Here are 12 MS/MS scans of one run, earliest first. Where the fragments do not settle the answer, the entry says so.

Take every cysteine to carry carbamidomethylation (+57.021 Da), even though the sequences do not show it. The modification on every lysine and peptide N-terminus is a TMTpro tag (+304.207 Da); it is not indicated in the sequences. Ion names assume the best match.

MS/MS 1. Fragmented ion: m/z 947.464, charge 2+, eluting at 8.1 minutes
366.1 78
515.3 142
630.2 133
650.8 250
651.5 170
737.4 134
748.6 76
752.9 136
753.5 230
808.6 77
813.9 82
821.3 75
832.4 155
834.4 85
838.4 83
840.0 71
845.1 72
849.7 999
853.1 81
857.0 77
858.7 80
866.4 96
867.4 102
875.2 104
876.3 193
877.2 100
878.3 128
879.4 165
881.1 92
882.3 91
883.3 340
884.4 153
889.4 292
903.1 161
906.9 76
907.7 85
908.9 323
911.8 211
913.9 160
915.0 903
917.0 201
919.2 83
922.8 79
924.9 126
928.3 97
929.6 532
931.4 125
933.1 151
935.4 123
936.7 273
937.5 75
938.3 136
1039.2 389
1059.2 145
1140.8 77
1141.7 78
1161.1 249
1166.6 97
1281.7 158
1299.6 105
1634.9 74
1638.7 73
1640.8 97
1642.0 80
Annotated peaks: [(515.3, "y5"), (630.2, "y6"), (832.4, "y8"), (919.2, "y9"), (737.4, "b1"), (808.6, "b2"), (1059.2, "y11-H3PO4"), (1166.6, "b6-H3PO4"), (1281.7, "b7-H3PO4"), (938.3, "parent-H2O^2")]
Match: KAS[Phospho]SSDDEGGPR
Probability correct: 65%
Other contenders: KASS[Phospho]SDDEGGPR, 20%
The fragments leave the site open.
Protein match: A-kinase anchor protein 12 (Akap12, Q9WTQ5)
Taxon: Mus musculus

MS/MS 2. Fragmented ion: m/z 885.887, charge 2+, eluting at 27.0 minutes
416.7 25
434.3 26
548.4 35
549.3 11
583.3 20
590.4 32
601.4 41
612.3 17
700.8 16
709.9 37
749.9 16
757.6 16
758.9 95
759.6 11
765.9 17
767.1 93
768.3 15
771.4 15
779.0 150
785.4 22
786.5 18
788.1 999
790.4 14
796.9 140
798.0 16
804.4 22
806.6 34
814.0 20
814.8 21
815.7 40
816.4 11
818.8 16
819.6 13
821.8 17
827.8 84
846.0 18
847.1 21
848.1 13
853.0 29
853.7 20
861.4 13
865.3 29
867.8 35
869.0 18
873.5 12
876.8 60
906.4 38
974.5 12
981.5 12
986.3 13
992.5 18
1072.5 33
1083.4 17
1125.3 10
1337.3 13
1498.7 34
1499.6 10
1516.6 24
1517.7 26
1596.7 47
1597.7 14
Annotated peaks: nothing assigned
Match: unassigned

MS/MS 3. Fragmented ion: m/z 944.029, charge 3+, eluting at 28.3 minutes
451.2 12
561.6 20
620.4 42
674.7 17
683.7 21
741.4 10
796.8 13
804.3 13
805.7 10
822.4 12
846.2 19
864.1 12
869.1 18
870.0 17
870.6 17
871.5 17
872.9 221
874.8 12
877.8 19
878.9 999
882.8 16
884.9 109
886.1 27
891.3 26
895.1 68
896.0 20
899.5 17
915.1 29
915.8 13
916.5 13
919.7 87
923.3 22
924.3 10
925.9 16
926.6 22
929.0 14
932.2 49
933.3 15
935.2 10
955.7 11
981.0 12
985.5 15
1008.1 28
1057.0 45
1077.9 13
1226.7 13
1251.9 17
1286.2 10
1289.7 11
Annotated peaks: nothing assigned
Match: unknown

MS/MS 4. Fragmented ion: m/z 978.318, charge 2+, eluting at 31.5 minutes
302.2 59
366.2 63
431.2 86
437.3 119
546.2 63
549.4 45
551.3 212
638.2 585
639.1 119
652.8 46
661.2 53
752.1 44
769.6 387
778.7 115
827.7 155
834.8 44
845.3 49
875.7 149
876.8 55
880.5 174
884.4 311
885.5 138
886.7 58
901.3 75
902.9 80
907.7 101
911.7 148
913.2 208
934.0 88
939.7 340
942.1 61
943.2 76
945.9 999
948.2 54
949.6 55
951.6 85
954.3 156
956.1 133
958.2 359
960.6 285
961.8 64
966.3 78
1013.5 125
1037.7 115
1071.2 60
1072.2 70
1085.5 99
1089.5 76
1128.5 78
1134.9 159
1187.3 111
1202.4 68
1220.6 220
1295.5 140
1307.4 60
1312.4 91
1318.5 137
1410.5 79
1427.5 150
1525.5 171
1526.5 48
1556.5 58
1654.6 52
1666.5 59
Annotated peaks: nothing assigned
Match: no reliable match

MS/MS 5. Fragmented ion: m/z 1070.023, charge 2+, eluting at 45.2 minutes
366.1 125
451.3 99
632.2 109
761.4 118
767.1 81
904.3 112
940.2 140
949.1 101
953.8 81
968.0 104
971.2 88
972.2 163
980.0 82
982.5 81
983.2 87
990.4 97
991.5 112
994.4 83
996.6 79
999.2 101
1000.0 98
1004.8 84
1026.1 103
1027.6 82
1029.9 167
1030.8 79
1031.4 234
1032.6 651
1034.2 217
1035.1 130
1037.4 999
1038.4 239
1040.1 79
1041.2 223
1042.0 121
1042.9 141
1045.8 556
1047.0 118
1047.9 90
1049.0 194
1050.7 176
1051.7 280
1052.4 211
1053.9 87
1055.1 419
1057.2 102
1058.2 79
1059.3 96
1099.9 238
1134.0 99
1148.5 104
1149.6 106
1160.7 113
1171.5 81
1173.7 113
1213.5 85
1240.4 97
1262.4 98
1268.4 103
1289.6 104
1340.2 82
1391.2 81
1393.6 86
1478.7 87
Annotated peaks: [(451.3, "y1"), (982.5, "y5-NH3"), (994.4, "b6-NH3")]
Match: S[Phospho]WGPAQEYQEQK
Probability correct: 30%
Other contenders: none found

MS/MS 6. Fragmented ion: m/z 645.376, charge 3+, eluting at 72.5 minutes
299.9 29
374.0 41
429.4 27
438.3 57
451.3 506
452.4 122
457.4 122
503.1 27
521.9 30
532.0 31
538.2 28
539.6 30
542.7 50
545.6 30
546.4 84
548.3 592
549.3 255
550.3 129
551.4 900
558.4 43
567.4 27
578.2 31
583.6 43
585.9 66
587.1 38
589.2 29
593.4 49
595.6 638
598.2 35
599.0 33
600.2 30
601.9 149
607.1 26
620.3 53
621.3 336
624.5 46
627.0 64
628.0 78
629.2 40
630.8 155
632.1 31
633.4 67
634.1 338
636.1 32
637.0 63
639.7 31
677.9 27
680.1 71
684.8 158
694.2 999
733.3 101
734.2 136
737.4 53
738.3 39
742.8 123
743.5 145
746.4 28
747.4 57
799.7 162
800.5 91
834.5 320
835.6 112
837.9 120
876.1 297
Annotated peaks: nothing assigned
Match: unidentified

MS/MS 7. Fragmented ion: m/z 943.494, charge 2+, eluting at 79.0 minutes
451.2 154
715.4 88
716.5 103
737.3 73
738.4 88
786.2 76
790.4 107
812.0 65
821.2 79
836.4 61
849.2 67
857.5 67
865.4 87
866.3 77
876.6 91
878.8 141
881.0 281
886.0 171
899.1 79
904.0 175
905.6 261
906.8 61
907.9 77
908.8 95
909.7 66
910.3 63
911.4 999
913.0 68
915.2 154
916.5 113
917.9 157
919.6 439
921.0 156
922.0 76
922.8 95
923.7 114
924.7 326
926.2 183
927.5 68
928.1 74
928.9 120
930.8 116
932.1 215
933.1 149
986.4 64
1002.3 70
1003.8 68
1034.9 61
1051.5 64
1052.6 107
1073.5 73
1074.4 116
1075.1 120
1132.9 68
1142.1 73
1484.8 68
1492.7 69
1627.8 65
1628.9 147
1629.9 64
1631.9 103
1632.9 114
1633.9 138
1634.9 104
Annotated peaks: nothing assigned
Match: no peptide assigned

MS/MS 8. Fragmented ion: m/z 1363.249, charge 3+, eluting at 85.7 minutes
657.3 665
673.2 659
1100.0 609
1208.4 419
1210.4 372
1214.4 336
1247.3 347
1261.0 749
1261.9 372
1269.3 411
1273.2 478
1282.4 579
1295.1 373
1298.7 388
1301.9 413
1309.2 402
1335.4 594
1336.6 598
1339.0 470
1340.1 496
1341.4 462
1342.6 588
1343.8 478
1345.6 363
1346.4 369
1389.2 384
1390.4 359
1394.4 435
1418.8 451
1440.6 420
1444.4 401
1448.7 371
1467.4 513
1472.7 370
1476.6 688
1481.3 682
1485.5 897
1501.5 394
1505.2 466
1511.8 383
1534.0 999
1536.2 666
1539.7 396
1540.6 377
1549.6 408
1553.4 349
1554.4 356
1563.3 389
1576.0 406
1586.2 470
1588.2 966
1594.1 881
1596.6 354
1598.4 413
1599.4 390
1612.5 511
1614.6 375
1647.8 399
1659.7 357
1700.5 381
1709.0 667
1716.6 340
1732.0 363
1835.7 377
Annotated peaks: nothing assigned
Match: no reliable match

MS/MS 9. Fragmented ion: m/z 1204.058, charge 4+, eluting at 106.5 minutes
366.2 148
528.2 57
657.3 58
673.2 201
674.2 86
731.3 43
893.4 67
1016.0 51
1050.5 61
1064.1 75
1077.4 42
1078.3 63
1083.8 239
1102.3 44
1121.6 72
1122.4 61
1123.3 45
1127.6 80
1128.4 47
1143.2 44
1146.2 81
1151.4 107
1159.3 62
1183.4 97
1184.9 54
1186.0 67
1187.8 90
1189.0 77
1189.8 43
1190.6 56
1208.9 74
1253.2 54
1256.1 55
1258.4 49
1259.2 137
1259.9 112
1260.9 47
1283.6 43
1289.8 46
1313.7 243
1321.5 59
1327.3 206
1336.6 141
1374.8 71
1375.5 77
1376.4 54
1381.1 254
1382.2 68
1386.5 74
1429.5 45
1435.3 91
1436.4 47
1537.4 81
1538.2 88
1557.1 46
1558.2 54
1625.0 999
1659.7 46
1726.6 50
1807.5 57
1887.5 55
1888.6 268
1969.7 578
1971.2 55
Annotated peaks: nothing assigned
Match: unidentified

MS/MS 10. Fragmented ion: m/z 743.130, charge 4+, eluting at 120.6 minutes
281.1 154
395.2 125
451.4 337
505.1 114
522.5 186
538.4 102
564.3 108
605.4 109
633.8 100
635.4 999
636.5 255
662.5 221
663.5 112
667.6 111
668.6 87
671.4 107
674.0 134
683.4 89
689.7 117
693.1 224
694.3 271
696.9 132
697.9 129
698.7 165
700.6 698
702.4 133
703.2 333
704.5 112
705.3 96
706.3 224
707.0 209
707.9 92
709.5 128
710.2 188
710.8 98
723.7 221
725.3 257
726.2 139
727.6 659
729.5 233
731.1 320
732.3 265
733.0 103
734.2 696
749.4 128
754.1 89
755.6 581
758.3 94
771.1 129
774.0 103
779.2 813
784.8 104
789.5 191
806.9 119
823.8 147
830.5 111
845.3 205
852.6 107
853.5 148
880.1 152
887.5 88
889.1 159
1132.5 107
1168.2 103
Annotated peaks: nothing assigned
Match: none found

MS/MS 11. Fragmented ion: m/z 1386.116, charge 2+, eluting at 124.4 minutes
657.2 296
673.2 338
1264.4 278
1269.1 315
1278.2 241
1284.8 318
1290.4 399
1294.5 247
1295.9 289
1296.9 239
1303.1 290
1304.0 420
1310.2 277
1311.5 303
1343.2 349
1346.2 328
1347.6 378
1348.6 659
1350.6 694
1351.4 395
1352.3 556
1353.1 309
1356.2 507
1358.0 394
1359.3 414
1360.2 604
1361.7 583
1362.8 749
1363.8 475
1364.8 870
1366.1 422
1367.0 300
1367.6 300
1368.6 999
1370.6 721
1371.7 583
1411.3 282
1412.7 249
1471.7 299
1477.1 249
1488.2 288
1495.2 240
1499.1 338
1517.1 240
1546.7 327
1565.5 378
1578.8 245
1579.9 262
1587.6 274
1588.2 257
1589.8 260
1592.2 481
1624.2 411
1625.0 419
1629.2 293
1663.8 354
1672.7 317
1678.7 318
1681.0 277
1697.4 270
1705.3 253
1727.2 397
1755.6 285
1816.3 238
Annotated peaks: nothing assigned
Match: not identified

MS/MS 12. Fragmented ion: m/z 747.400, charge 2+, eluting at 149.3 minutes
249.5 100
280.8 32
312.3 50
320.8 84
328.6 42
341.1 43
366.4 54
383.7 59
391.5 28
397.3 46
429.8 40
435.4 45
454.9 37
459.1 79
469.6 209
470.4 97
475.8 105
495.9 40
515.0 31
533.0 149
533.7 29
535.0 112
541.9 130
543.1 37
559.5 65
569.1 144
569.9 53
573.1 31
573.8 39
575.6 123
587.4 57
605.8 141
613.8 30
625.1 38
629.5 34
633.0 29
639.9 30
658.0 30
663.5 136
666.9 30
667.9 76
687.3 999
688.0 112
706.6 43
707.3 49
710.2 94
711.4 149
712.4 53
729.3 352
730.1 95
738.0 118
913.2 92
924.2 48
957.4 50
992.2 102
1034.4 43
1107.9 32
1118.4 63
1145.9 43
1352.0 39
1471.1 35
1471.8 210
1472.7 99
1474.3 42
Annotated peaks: nothing assigned
Match: unknown

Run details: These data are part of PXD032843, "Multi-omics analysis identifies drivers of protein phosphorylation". In terms of species, the sample is from Mus musculus. Sample conditions: strain: Collaborative Cross strains (mixed in multiplex); material: kidney; treatment: fasted 6 hours; extract: Fe-NTA phosphopeptide enrichment; multiplexed samples: male and female mice of 58 Collaborative Cross strains plus pooled reference. Digest: trypsin. Fragmentation used: CID. Low-resolution MS/MS; allow 0.5 m/z on fragment masses.